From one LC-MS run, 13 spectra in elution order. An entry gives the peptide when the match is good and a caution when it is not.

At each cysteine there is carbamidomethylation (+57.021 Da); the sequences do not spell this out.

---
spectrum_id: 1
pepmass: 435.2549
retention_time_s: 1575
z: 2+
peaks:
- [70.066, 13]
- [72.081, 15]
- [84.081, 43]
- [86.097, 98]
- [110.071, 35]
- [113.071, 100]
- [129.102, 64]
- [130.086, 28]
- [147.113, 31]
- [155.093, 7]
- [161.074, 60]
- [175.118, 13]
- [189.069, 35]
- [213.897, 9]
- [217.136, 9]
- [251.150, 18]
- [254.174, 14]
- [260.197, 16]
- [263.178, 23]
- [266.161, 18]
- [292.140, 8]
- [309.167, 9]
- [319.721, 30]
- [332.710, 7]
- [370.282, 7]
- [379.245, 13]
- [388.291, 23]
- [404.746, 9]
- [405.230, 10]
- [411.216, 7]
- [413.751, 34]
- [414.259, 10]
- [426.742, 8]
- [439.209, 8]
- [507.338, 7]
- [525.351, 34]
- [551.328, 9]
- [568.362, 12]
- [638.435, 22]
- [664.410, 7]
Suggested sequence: no confident match

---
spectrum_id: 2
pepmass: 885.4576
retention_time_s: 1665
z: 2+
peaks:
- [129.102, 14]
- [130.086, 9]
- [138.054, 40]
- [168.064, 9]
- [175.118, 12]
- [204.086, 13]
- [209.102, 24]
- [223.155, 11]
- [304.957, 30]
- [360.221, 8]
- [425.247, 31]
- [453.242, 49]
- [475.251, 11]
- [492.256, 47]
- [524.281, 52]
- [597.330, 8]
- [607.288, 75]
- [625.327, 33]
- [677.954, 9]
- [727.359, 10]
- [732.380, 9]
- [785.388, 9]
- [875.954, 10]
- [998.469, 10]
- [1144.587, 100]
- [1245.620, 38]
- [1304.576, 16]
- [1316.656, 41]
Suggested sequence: TTLHATPSLDEKDNVK as its M+1 isotope
Probability: 0.90
Peak identities: 129.10 = y1-18 | 130.09 = y1-17 | 209.10 = int(HA) | 360.22 = y3 | 425.25 = a4 | 453.24 = b4 | 475.25 = y4 | 524.28 = b5 | 597.33 = a6 | 625.33 = b6 | 727.36 = y13^2 | 732.38 = y6 | 875.95 = precursor-18^2 | 1144.59 = y10 | 1245.62 = y11 | 1316.66 = y12

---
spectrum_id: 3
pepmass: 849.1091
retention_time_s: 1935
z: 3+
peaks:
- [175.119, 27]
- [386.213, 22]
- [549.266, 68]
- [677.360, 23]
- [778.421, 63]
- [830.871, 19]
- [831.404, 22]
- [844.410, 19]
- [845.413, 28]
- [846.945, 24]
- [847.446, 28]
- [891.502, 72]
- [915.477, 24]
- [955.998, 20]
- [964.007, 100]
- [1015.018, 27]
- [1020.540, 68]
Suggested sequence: LSTSQTPHSQTDKLELTKYPNR as its M+1 isotope
Probability: 0.90
Peak identities: 175.12 = y1 | 386.21 = y3 | 677.36 = y5 | 778.42 = y6 | 846.95 = y14^2 | 847.45 = y14^2+i | 891.50 = y7 | 915.48 = y15^2 | 964.01 = y16^2 | 1020.54 = y8

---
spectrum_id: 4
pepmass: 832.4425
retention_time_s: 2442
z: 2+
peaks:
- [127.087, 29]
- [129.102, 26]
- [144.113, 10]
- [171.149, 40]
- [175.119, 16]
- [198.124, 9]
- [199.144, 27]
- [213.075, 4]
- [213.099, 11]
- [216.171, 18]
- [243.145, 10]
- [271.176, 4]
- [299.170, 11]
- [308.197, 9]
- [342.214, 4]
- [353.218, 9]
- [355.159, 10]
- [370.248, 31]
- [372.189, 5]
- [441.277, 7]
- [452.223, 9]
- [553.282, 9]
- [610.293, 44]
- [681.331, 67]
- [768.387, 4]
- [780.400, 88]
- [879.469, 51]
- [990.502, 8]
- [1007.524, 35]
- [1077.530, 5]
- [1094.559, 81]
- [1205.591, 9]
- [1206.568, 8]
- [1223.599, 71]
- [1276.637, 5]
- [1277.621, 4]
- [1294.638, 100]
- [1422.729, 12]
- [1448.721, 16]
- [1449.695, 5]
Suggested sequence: VVK(carb)AESQVVAGTNYR
Probability: 0.85
Other candidates: none of these (0.15)
Peak identities: 171.15 = a2 | 175.12 = y1 | 199.14 = b2 | 243.15 = int(K(carb)A) | 271.18 = int(VK(carb)) | 342.21 = int(VK(carb)A) | 353.22 = b3-17 | 370.25 = b3 | 372.19 = int(K(carb)AE) | 441.28 = b4 | 452.22 = y3 | 610.29 = y5 | 681.33 = y6 | 768.39 = b7-17 | 780.40 = y7 | 879.47 = y8 | 990.50 = y9-17 | 1007.52 = y9 | 1077.53 = y10-17 | 1094.56 = y10 | 1205.59 = y11-18 | 1206.57 = y11-17 | 1223.60 = y11 | 1276.64 = y12-18 | 1277.62 = y12-17 | 1294.64 = y12 | 1448.72 = y13-17

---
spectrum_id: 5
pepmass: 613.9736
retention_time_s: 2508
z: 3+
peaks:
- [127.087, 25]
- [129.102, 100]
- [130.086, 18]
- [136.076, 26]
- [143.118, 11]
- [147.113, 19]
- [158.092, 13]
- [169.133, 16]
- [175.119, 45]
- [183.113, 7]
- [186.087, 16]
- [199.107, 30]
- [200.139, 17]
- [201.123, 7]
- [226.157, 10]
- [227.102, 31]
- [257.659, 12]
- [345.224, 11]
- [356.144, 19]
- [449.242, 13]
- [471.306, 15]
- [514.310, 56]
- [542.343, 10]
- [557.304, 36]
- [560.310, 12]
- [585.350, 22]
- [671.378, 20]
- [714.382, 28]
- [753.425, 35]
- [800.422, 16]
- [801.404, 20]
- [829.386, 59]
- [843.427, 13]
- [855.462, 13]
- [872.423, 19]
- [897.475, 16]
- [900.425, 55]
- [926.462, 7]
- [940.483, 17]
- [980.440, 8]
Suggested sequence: DMRPLSEAPEEAPK(carb)AR
Probability: 0.40
Other candidates: none of these (0.60)
Peak identities: 158.09 = y1-17 | 175.12 = y1 | 257.66 = y4^2 | 356.14 = int(PEE) | 514.31 = y4 | 585.35 = y5 | 829.39 = b7 | 843.43 = y7 | 900.43 = b8 | 940.48 = y8

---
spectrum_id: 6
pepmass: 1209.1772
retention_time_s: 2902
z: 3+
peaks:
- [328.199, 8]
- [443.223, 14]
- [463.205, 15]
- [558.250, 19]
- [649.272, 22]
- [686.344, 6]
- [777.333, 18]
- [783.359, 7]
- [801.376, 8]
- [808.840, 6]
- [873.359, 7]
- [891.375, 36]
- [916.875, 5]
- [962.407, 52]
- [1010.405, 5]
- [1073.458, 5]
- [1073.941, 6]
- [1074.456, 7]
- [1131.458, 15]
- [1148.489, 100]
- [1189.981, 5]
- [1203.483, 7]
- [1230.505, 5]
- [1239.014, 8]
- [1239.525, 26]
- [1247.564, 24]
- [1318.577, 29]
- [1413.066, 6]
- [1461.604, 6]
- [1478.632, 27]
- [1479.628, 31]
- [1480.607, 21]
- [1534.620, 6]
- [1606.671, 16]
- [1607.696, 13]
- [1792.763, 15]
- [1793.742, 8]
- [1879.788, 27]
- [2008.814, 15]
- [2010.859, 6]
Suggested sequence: AKQDDKDGECFNAHESWQCAVWANQGECQR as its M+1 isotope
Probability: 0.99
Peak identities: 328.20 = b3 | 443.22 = b4 | 463.21 = y3 | 558.25 = b5 | 649.27 = y5 | 686.34 = b6 | 777.33 = y6 | 783.36 = b7-18 | 801.38 = b7 | 808.84 = b14^2 | 873.36 = b15^2 | 891.38 = y7 | 916.88 = b16^2 | 962.41 = y8 | 1073.46 = y17^2 | 1073.94 = b18^2 | 1131.46 = y9-17 | 1148.49 = y9 | 1230.51 = b21-17^2 | 1239.01 = b21^2 | 1239.53 = y20^2 | 1247.56 = y10 | 1318.58 = y11 | 1461.60 = b13-18 | 1478.63 = y12 | 1479.63 = b13 | 1606.67 = y13 | 1792.76 = y14 | 1879.79 = y15 | 2008.81 = y16

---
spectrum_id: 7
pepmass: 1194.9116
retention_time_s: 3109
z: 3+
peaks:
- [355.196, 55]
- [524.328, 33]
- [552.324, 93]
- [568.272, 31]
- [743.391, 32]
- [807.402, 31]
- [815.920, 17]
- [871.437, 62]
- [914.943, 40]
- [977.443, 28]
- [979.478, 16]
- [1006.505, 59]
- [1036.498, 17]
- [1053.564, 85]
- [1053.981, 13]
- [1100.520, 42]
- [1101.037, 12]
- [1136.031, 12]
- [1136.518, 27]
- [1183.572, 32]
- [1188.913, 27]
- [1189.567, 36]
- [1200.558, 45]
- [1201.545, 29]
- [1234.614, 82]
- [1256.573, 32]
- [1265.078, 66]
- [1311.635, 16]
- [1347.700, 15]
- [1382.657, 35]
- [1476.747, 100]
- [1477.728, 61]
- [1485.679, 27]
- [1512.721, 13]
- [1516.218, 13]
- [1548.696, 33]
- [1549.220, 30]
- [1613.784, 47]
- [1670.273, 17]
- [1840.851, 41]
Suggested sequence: RAPQVPQNDLDLEHQSQNEAEEPNVEQIEPK as its M+1 isotope
Probability: 0.90
Peak identities: 355.20 = y3-18 | 524.33 = a5 | 552.32 = b5 | 568.27 = int(PQNDL) | 743.39 = y6 | 807.40 = b14^2 | 871.44 = b15^2 | 914.94 = b16^2 | 1006.51 = b9 | 1053.56 = y9 | 1100.52 = b19^2 | 1136.03 = b20^2 | 1200.56 = b21^2 | 1234.61 = b11 | 1256.57 = b22-17^2 | 1265.08 = b22^2 | 1311.64 = y11 | 1347.70 = b12 | 1476.75 = b13 | 1548.70 = b27^2 | 1613.78 = b14 | 1840.85 = y16

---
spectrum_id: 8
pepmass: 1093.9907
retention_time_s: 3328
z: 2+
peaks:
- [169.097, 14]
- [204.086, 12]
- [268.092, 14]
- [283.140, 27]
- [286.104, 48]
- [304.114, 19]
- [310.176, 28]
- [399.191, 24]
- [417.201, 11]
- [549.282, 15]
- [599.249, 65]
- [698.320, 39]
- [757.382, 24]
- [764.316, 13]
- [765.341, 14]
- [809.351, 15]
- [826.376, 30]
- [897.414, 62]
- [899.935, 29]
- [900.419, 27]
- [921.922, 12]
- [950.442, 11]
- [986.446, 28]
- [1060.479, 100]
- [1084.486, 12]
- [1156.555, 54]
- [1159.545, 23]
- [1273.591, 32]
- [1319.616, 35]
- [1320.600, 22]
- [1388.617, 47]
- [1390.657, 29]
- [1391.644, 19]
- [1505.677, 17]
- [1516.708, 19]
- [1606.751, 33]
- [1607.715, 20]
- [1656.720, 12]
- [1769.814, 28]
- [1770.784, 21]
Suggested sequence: DSTIYTDAYGINDAHTCIR as its M+1 isotope
Probability: 0.99
Peak identities: 286.10 = b3-18 | 304.11 = b3 | 399.19 = b4-18 | 417.20 = b4 | 549.28 = y4 | 757.38 = y6 | 986.45 = y8 | 1084.49 = precursor-18^2 | 1156.56 = y10 | 1319.62 = y11 | 1390.66 = y12 | 1505.68 = y13 | 1606.75 = y14 | 1769.81 = y15

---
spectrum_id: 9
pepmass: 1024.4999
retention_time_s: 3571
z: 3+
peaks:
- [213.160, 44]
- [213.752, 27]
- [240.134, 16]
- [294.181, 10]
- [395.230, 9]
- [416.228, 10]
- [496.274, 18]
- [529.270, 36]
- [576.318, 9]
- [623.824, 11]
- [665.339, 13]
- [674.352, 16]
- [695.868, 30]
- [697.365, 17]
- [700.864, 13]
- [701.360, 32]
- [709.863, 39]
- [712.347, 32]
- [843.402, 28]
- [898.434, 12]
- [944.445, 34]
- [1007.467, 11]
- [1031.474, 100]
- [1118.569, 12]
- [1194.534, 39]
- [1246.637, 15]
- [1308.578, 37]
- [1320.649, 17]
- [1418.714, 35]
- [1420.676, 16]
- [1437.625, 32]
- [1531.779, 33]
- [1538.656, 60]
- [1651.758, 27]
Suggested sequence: LVEKAEREYQTAITENYSTMSETTFK as its M+2 isotope
Probability: 0.99
Peak identities: 213.16 = b2 | 294.18 = y2 | 395.23 = y3 | 496.27 = y4 | 623.82 = b10^2 | 665.34 = b11-18^2 | 674.35 = b11^2 | 700.86 = b12-18^2 | 701.36 = b12-17^2 | 709.86 = b12^2 | 712.35 = y6 | 843.40 = y7 | 944.45 = y8 | 1031.47 = y9 | 1118.57 = b9 | 1194.53 = y10 | 1246.64 = b10 | 1308.58 = y11 | 1418.71 = b12 | 1420.68 = y24-17^2 | 1437.63 = y12 | 1538.66 = y13 | 1651.76 = y14

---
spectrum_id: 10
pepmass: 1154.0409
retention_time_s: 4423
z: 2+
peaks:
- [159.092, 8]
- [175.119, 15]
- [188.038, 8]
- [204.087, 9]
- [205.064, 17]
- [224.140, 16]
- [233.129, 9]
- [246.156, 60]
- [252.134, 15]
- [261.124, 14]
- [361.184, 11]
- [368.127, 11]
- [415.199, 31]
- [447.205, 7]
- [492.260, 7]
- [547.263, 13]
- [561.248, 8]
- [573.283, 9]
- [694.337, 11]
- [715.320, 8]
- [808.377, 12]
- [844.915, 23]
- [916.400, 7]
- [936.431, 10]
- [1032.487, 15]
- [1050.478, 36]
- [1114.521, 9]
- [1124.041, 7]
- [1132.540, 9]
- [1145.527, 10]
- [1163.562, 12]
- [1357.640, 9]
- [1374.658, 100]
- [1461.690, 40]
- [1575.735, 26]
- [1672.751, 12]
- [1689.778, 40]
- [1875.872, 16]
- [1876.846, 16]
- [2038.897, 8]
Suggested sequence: K(carb)PYWNNSPNINQNFWDAR
Probability: 0.75
Other candidates: (carb)-KPYWNNSPNINQNFWDAR (0.15)
The doubt is over which residue is modified.
Peak identities for the leading candidate: 159.09 = Imm-W | 175.12 = y1 | 233.13 = int(PY-28) | 246.16 = y2 | 252.13 = b2-17 | 261.12 = int(PY) | 361.18 = y3 | 415.20 = b3-17 | 447.21 = int(PYW) | 547.26 = y4 | 561.25 = int(PYWN) | 573.28 = y9-18^2 | 694.34 = y5 | 715.32 = b5-17 | 808.38 = y6 | 916.40 = b7-17 | 936.43 = y7 | 1050.48 = y8 | 1145.53 = precursor-17^2 | 1163.56 = y9 | 1357.64 = y11-17 | 1374.66 = y11 | 1461.69 = y12 | 1575.74 = y13 | 1672.75 = y14-17 | 1689.78 = y14 | 1875.87 = y15

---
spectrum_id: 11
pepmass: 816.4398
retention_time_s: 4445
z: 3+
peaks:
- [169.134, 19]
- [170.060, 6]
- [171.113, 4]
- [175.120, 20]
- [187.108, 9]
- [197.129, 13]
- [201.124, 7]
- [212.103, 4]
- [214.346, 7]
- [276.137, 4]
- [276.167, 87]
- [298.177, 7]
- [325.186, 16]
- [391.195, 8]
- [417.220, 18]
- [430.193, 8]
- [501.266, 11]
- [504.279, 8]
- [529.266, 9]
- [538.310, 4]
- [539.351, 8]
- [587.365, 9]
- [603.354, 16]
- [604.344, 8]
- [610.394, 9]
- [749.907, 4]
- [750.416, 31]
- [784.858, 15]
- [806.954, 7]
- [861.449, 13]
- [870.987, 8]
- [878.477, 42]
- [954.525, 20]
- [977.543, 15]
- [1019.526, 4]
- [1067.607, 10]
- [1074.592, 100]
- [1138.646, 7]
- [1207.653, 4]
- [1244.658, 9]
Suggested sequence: VSGDGIKPTVLASM(ox)PVQFVIDTR as its M+1 isotope
Probability: 0.99
Peak identities: 169.13 = int(PV-28) | 171.11 = int(GI) | 175.12 = y1 | 187.11 = b2 | 197.13 = int(PV) | 201.12 = int(TV) | 276.14 = int(QF) | 276.17 = y2 | 298.18 = int(PTV) | 325.19 = int(PVQ) | 391.20 = y3 | 501.27 = a6 | 504.28 = y4 | 529.27 = b6 | 603.35 = y5 | 604.34 = b13-18^2 | 750.42 = y6 | 861.45 = y7-17 | 878.48 = y7 | 954.53 = b10 | 977.54 = y8 | 1067.61 = b11 | 1074.59 = y9 | 1138.65 = b12 | 1207.65 = b13-18 | 1244.66 = y11-64

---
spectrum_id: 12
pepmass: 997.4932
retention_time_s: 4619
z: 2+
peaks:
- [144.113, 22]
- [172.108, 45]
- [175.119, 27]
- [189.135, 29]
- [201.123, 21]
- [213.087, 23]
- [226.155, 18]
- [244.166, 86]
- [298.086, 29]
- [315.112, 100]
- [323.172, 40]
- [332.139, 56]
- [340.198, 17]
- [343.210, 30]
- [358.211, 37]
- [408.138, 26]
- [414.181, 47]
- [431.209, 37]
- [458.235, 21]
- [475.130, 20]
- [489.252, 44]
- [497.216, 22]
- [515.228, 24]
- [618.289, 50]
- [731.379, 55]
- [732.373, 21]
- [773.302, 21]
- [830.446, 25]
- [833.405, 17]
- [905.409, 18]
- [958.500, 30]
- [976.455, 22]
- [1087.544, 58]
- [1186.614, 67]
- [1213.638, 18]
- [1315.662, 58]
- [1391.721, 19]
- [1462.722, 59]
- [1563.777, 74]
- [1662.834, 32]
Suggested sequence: (carb)-KCVTFEVEQVIEMNPK
Probability: 0.75
Other candidates: K(carb)CVTFEVEQVIEMNPK (0.15)
The doubt is over which residue is modified.
Peak identities for the leading candidate: 144.11 = a1 | 172.11 = b1 | 201.12 = int(VT) | 226.16 = y2-18 | 244.17 = y2 | 315.11 = b2-17 | 332.14 = b2 | 340.20 = y3-18 | 358.21 = y3 | 414.18 = b3-17 | 431.21 = b3 | 489.25 = y4 | 515.23 = b4-17 | 618.29 = y5 | 731.38 = y6 | 830.45 = y7 | 958.50 = y8 | 1087.54 = y9 | 1186.61 = y10 | 1315.66 = y11 | 1462.72 = y12 | 1563.78 = y13 | 1662.83 = y14

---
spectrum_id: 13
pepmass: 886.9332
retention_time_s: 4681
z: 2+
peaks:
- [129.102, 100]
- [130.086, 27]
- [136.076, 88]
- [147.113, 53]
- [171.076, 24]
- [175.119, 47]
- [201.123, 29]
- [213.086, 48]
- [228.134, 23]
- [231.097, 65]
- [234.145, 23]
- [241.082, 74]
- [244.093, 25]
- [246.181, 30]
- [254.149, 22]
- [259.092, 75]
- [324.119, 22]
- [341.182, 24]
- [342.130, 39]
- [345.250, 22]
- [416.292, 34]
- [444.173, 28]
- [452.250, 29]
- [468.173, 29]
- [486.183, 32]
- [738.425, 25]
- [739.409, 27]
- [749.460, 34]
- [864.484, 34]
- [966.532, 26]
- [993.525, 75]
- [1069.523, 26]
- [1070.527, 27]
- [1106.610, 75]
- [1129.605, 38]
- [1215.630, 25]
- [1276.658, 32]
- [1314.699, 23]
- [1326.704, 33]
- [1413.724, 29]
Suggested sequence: (ac)-SETSGYLEDGYLAVVK
Probability: 0.85
Other candidates: none of these (0.15)
Peak identities: 129.10 = y1-18 | 130.09 = y1-17 | 136.08 = Imm-Y | 147.11 = y1 | 231.10 = a2 | 241.08 = b2-18 | 246.18 = y2 | 259.09 = b2 | 342.13 = b3-18 | 345.25 = y3 | 416.29 = y4 | 486.18 = b5-18 | 749.46 = y7 | 864.48 = y8 | 993.53 = y9 | 1106.61 = y10 | 1326.70 = y12 | 1413.72 = y13

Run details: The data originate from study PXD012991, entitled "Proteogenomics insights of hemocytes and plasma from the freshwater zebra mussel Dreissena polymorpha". Species of origin: Dreissena polymorpha. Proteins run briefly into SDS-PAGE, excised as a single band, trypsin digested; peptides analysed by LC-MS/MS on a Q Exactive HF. enzyme=trypsin.